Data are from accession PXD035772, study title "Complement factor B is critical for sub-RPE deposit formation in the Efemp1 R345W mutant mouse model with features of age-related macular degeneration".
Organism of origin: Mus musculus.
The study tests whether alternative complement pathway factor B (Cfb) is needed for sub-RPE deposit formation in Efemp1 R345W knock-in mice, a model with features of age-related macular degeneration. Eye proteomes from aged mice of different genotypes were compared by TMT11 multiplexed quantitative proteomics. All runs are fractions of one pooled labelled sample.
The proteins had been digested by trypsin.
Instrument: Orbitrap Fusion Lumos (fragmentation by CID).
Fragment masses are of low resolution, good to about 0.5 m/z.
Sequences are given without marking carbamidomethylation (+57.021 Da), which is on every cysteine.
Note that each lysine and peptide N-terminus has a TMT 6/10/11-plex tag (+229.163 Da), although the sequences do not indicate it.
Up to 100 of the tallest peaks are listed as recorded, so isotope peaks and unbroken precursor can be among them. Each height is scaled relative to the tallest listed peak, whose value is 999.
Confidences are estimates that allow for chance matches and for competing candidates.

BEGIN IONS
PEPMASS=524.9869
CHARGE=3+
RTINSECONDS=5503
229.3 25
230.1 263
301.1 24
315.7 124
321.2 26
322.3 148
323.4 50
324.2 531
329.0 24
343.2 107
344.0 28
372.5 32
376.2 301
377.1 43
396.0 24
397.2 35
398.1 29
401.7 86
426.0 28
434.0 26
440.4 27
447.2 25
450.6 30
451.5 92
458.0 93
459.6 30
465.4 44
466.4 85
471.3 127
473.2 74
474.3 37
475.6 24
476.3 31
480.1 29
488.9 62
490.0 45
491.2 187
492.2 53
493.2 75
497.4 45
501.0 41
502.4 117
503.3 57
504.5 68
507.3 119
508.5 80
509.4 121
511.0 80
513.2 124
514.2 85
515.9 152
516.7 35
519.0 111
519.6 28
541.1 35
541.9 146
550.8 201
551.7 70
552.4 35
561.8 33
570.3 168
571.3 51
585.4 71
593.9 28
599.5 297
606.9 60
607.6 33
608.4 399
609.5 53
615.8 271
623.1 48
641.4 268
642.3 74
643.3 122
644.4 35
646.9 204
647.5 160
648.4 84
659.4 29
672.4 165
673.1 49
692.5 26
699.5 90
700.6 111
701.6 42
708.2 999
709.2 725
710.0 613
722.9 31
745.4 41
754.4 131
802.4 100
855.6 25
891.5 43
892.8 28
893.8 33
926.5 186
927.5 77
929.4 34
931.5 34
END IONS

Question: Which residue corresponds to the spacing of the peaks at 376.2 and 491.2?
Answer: The difference is 115.0, which corresponds to aspartate (D), residue mass 115.0.

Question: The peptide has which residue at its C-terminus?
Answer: K (lysine).

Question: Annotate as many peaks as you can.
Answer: 324.2: y3++; 343.2: b1; 376.2: y1; 377.1: y1 isotope; 471.3: b2; 473.2: y2-H2O; 491.2: y2; 492.2: y2 isotope; 502.4: y7++; 519.0: p-H2O+++; 541.9: b8++; 570.3: b3; 571.3: b3 isotope; 599.5: b9++; 615.8: y9++; 641.4: b4; 642.3: b4 isotope; 745.4: y4-NH3; 754.4: b5; 802.4: y5-NH3; 926.5: b7; 927.5: b7 isotope

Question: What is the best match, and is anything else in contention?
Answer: LQVALGDRDK, probability 0.99

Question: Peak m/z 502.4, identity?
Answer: It is y7++ at m/z 502.4: the last 7 residues (ALGDRDK), charge 2+.

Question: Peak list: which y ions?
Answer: y1, y2, y3, y7 and y9.

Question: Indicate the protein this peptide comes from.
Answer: FYVE and coiled-coil domain-containing protein 1 (Fyco1, Q8VDC1), residues 758 to 767.